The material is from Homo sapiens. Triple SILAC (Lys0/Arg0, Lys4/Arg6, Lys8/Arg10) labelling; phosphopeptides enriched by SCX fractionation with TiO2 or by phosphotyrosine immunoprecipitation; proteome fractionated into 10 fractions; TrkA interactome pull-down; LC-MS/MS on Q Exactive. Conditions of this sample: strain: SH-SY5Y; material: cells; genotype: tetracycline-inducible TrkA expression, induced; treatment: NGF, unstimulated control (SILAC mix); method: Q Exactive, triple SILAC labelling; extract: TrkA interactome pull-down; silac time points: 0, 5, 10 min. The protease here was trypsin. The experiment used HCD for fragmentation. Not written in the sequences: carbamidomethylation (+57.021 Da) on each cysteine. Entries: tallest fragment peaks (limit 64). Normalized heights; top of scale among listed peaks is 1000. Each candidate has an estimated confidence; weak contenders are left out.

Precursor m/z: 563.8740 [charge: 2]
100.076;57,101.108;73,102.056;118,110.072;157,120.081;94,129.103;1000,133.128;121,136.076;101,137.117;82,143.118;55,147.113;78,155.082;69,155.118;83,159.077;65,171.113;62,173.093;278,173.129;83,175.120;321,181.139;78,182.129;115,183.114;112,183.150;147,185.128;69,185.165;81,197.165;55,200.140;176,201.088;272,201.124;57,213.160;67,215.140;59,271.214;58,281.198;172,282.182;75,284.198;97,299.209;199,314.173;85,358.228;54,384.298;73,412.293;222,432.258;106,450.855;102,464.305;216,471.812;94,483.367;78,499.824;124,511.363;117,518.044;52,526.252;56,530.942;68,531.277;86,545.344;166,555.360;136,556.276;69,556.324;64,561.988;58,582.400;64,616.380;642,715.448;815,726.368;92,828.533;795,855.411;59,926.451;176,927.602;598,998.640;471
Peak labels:
  175.12 y1 +R
  432.26 y3 +KE
  545.34 y4 +L
  616.38 y5 +A
  715.45 y6 +V
  358.23 y6++
  828.53 y7 +L
  927.60 y8 +V
  464.31 y8++
  998.64 y9 +A
  499.82 y9++
  200.14 b2 +KA
  299.21 b3 +V
  412.29 b4 +L
  511.36 b5 +V
  582.40 b6 +A
  182.13 b2-H2O
  183.11 b2-NH3
  281.20 b3-H2O
  282.18 b3-NH3
  101.11 a1
  271.21 a3
  384.30 a4
  483.37 a5
  555.36 p-NH3++
  143.12 internal AV-CO
  171.11 internal AV
  185.13 internal AL
  185.17 internal VL-CO
  213.16 internal VL
  284.20 internal AVL
  102.06 imm(E)
Best candidate: KAVLVALKER
Confidence: confident, 99%
PTMs: none
Calculated mass: 1125.7234 Da
Bonds covered: 8 of 9
Source protein: Valine--tRNA ligase (VARS1, P26640)
Protein positions: 638-647
Species: Homo sapiens
Measured neutral mass: 1125.733 Da